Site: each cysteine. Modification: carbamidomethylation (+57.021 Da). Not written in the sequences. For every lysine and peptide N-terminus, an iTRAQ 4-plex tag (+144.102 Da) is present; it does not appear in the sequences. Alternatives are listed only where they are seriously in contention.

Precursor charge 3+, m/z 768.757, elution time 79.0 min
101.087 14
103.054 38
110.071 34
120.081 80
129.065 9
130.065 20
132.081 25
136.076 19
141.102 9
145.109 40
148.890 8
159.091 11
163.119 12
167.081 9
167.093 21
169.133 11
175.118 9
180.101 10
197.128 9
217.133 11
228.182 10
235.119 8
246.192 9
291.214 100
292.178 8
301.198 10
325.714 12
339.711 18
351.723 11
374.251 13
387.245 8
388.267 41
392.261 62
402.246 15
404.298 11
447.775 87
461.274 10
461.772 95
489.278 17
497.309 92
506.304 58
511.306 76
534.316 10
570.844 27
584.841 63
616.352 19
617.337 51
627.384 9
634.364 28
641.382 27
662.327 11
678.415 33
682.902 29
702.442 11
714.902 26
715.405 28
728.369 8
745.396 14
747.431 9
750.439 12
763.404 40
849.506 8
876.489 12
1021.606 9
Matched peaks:
y_1	291.21
y_2	392.26
y_3	506.30
y_4	634.36
y_5	763.40
y_6	876.49
b_1	292.18
b_3	678.42
b_3^2	339.71
b_5^2	461.77
b_6	1021.61
b_6^2	511.31
b_7^2	584.84
b_8^2	641.38
b_9^2	714.90
y_2-H2O	374.25
y_3-NH3	489.28
y_4-H2O	616.35
y_4-NH3	617.34
y_5-H2O	745.40
precursor-CH4SO^3	747.43
internal NK	387.25
imm(F)	120.08
intact tag	145.11
b_9^2 isotope	715.41
Peptide call: FNKPFVFLM[+15.9949]IEQNTK
Est. probability: 0.99
Molecular formula: C100[13C]9H170N23[15N]3O26S
Calculated mass: 2303.2713 Da
Share of listed intensity explained: 57%
Cleavages seen: 12 of 14
Organism: Homo sapiens
Order taken from the database: N2-K3, P4-F5

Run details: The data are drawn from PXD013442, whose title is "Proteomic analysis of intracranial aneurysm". Material from Homo sapiens was analysed. Sample conditions: material: brain vessel tissue; groups in itraq mix: control and three intracranial aneurysm subgroups (pooled). The sample was digested using trypsin. The instrument was LTQ Orbitrap, and the fragmentation method was HCD.